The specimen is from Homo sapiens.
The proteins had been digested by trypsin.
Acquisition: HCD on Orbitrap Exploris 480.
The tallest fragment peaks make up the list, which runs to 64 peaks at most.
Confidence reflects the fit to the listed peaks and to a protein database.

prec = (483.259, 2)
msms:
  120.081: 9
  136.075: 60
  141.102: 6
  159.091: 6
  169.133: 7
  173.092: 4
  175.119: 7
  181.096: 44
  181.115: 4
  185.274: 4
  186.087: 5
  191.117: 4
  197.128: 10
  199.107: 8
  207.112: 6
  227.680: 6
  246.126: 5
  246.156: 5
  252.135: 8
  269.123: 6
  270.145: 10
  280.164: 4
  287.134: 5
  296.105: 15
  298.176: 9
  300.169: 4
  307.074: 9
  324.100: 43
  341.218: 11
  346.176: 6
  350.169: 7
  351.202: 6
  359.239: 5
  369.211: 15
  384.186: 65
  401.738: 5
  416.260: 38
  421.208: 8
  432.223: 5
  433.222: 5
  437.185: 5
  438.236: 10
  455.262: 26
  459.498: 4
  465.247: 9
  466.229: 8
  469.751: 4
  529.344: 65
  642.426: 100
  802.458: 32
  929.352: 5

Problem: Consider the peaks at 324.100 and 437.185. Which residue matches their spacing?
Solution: A residue mass of 113.084, that of leucine or isoleucine (L/I), matches the observed gap of 113.085.

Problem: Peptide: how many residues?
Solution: 8 residues long.

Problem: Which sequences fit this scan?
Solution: YC(cam)ILGLAR (highly likely)

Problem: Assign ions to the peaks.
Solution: {"y_1": 175.119, "y_2": 246.156, "y_3": 359.239, "y_4": 416.260, "y_5": 529.344, "y_6": 642.426, "y_7": 802.458, "y_7 2+": 401.738, "b_2": 324.100, "b_3": 437.185, "a_2": 296.105, "immonium Y": 136.075}

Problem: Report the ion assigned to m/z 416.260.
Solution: The peak at m/z 416.260 is the ion y_4, which here means the last 4 residues (GLAR), charge 1+.

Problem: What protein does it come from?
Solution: Protein Aster-A (GRAMD1A, Q96CP6), residues 479 to 486.